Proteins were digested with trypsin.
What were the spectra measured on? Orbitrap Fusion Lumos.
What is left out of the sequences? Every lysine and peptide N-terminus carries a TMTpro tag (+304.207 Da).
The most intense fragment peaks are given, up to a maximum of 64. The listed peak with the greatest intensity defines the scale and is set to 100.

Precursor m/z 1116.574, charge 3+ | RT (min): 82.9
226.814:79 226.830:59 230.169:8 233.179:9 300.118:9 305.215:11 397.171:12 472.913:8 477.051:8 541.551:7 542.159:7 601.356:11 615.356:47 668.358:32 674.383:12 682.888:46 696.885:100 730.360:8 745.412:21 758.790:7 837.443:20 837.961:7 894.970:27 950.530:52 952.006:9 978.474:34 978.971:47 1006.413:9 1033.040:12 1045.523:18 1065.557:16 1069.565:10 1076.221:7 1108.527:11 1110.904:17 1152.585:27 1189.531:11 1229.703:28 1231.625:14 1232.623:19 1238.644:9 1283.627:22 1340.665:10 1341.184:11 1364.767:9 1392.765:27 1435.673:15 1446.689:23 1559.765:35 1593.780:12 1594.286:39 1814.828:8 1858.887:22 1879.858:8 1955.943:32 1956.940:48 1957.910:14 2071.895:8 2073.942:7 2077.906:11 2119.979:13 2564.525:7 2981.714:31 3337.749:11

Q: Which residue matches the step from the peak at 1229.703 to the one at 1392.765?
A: The observed gap, 163.062, agrees with the residue mass of tyrosine (Y), 163.063.

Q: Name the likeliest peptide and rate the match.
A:
#1 TFDKEYPPSDLYMSDLYGTEIVR (firm)

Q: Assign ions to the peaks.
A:
| m/z | ion |
|---|---|
| 300.118 | internal PSD |
| 305.215 | tag ion |
| 397.171 | internal PPSD |
| 615.356 | b5++ |
| 668.358 | b3 |
| 674.383 | y6 |
| 696.885 | b6++ |
| 745.412 | b7++ |
| 837.443 | y7 |
| 894.970 | b10++ |
| 950.530 | y8 |
| 978.474 | y17++ |
| 978.971 | y17++ isotope |
| 1033.040 | b12++ |
| 1065.557 | y9 |
| 1110.904 | precursor-NH3+++ |
| 1152.585 | y10 |
| 1229.703 | b5 |
| 1283.627 | y11 |
| 1340.665 | y20++ |
| 1364.767 | a6 |
| 1392.765 | b6 |
| 1446.689 | y12 |
| 1559.765 | y13 |
| 1858.887 | y16 |
| 1955.943 | y17 |
| 1956.940 | y17 isotope |
Probably co-isolated: DYTDNEFPFAPNWTGR/2 at m/z 1117.53, with y6 730.360, y9 1045.523, b7 1189.531, y12 1435.673